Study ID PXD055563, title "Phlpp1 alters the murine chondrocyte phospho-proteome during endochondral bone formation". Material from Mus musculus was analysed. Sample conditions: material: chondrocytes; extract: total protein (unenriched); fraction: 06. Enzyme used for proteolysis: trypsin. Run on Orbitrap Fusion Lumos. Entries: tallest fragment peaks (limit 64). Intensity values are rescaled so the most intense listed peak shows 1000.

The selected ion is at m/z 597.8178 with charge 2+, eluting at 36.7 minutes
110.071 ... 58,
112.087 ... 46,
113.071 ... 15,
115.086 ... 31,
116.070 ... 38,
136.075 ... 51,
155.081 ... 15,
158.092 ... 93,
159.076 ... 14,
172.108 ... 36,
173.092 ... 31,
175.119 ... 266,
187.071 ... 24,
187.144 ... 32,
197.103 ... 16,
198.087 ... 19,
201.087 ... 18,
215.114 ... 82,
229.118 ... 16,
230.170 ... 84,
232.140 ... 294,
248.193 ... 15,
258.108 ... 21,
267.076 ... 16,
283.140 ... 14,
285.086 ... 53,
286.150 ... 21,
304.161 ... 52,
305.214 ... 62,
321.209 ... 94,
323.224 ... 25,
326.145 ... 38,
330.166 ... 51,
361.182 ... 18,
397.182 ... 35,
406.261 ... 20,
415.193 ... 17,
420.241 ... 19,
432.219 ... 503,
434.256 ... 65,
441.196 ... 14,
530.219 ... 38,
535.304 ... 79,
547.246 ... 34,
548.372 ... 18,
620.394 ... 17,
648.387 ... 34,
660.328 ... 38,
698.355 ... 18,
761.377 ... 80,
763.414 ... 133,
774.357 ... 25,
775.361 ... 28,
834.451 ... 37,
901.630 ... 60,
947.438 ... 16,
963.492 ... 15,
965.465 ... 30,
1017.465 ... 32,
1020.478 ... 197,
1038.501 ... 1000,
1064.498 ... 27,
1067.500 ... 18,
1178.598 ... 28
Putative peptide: [+304.2071]-ETIDAEGR - 0.99
Mass error: -0.2 ppm | Intensity explained: 48% | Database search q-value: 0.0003 | Protein's organism: Mus musculus | Neutral mass: 1193.621 Da
Annotation:
y1 175.119
y2 232.140
y3 361.182
y4 432.219
y5 547.246
y6 660.328
y7 761.377
b1 434.256
b2 535.304
b3 648.387
b4 763.414
b5 834.451
b6 963.492
y1-17 158.092
y2-17 215.114
y4-17 415.193
y5-17 530.219
a1 406.261
a3 620.394
int DA-28 159.076
int AE-28 173.092
int DA 187.071
int AE 201.087
int ID 229.118
int AEG 258.108
int TID 330.166
immonium R-17 112.087
tag ion 305.214